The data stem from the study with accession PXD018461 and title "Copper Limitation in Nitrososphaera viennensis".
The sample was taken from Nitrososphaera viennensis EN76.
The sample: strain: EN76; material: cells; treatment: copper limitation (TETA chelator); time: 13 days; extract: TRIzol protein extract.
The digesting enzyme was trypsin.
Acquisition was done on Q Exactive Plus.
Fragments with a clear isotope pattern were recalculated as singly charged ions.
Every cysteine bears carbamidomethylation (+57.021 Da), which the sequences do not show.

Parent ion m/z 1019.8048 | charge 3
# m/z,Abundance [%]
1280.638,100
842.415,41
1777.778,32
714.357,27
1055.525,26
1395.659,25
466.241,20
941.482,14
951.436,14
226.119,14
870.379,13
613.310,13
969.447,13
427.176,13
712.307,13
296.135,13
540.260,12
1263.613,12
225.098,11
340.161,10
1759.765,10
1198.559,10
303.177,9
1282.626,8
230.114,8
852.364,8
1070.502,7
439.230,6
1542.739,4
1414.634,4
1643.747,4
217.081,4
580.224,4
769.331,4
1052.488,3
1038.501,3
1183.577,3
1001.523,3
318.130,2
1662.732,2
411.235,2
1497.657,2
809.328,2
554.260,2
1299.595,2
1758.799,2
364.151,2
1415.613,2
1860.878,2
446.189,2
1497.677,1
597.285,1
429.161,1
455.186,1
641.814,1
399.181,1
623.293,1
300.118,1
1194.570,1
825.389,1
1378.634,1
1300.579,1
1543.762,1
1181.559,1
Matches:
* SHAMLGDGTVTQTDTFDPQNVQTFYQR - 99%
Chemical formula: C131H197N37O46S; Calculated monoisotopic mass: 3056.3934 Da; Matched intensity: 94%; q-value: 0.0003; Neutral mass: 3056.393 Da; Order not shown by the fragments: S1-H2, Q26-R27
Peak annotations:
mz,ion
217.08,internal TD
225.10,b2
226.12,internal PQ
230.11,internal TQ
296.14,b3
300.12,internal TDT-H2O
303.18,y2
318.13,internal TDT
340.16,internal PQN
364.15,internal DTF
399.18,a4
427.18,b4
439.23,internal PQNV
446.19,internal TQTD
455.19,internal DPQN
466.24,y3
540.26,b5
597.29,b6
613.31,y4
712.31,b7
714.36,y5
769.33,b8
825.39,y6-NH3
842.42,y6
852.36,b9-H2O
870.38,b9
941.48,y7
951.44,b10-H2O
969.45,b10
1038.50,y8-NH3
1052.49,b11-H2O
1055.53,y8
1070.50,b11
1183.58,y9
1198.56,b12
1263.61,y10-NH3
1280.64,y10
1299.60,b13
1378.63,y11-NH3
1395.66,y11
1414.63,b14
1497.66,b15-H2O
1542.74,y12
1662.73,b16
1758.80,y14
1759.77,b17-H2O
1777.78,b17